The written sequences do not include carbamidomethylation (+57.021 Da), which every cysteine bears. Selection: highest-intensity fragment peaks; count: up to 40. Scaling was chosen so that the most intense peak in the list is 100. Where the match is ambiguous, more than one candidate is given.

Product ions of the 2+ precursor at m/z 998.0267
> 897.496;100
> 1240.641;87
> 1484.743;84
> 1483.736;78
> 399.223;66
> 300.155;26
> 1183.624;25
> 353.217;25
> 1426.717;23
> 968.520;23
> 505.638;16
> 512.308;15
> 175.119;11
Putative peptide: EIGVIGWGSQAPAQAQNLR, almost certain
Modified residues: none
Elemental formula: C87H139N27O27
Monoisotopic mass: 1994.0334 Da
Precursor mass error: +2.7 ppm
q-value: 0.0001
From protein: Ketol-acid reductoisomerase, chloroplastic (THAPSDRAFT_23228, B8C486)
Observed mass: 1994.039 Da
Stretches of unproven order: E1-G3, S9-Q10, P12-L18
Assignments:
> 897.496;100 = y(8)
> 1240.641;87 = y(12)
> 1484.743;84 = y(14) isotope
> 1483.736;78 = y(14)
> 399.223;66 = b(4)
> 300.155;26 = b(3)
> 1183.624;25 = y(11)
> 353.217;25 = ?
> 1426.717;23 = y(13)
> 968.520;23 = y(9)
> 505.638;16 = ?
> 512.308;15 = b(5)
> 175.119;11 = y(1)

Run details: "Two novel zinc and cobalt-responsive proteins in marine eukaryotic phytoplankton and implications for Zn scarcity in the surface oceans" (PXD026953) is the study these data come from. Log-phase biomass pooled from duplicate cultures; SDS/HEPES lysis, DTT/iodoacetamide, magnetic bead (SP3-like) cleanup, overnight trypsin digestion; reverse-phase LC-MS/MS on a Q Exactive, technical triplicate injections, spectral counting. The sample: organism: Thalassiosira pseudonana; strain: CCMP1335; material: whole cells; treatment: zinc added (no cobalt); time: log phase; medium: EDTA-buffered trace metal seawater medium. Digest: trypsin. Note that the instrument was Q Exactive.